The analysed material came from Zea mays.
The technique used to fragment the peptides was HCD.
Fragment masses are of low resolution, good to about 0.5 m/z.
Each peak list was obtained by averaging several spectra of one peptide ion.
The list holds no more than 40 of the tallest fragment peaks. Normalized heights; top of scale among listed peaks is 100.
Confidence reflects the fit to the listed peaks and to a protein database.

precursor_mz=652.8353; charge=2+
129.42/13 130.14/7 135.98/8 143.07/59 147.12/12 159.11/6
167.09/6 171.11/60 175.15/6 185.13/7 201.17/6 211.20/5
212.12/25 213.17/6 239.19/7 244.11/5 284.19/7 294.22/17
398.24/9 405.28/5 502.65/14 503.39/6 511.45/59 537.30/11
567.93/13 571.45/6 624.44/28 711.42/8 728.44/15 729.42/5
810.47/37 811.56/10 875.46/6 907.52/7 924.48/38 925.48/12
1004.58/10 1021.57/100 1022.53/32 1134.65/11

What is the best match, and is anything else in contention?
AVLPNWSNEFK (confident)

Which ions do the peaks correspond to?
| m/z | ion |
|---|---|
| 130.14 | y1-NH3 |
| 143.07 | a2 |
| 147.12 | y1 |
| 159.11 | Imm-W |
| 171.11 | b2 |
| 284.19 | b3 |
| 294.22 | y2 |
| 405.28 | y3-H2O |
| 511.45 | y8 2+ |
| 537.30 | y4 |
| 567.93 | y9 2+ |
| 624.44 | y5 |
| 810.47 | y6 |
| 811.56 | y6 iso1 |
| 907.52 | y7-NH3 |
| 924.48 | y7 |
| 925.48 | y7 iso1 |
| 1004.58 | y8-NH3 |
| 1021.57 | y8 |
| 1022.53 | y8 iso1 |
| 1134.65 | y9 |